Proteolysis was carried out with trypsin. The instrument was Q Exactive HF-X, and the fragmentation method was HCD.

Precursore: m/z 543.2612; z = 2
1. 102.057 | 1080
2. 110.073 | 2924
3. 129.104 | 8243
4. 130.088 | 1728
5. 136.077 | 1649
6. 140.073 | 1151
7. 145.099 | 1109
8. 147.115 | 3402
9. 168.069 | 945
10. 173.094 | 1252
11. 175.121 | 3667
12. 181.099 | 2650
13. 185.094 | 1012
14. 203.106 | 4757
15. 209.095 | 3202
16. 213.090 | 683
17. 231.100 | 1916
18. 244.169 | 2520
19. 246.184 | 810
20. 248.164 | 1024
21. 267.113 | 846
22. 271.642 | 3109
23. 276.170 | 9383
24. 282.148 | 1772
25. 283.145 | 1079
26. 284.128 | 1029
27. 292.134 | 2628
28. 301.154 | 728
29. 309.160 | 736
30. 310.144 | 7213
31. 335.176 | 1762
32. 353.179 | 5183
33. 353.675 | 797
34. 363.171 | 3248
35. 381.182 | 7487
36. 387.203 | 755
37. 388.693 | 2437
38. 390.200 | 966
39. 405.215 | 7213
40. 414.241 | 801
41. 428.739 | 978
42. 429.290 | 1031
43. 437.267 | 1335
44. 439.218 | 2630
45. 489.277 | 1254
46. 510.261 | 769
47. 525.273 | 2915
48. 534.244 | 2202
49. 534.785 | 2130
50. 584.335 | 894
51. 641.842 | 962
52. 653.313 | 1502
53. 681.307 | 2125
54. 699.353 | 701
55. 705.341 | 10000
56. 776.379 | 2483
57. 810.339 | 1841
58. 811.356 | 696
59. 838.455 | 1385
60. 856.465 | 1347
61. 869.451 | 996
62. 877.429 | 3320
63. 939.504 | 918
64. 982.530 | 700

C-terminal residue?
Residue: arginine (R).

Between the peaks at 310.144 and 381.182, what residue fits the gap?
It works out to 71.038, which fits alanine (A) (residue mass 71.037).

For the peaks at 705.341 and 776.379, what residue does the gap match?
They sit 71.038 apart, and that matches alanine (A) (residue mass 71.037).

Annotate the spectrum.
175.12 is y1+, 276.17 is y2+, 405.22 is y3+, 271.64 is y4++, 705.34 is y5+, 776.38 is y6+, 388.69 is y6++, 877.43 is y7+, 439.22 is y7++, 209.10 is b2+, 310.14 is b3+, 381.18 is b4+, 681.31 is b6+, 387.20 is y3-H2O+, 292.13 is b3-H2O+, 363.17 is b4-H2O+, 181.10 is a2+, 282.15 is a3+, 653.31 is a6+, 145.10 is internal TA-CO, 173.09 is internal TA, 203.11 is internal ET-CO, 213.09 is internal ET-H2O, 231.10 is internal ET, 267.11 is internal HE, 102.06 is imm E, 110.07 is imm H, 136.08 is imm Y

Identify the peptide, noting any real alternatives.
[-17.0265]-QPTAYHETR - 0.99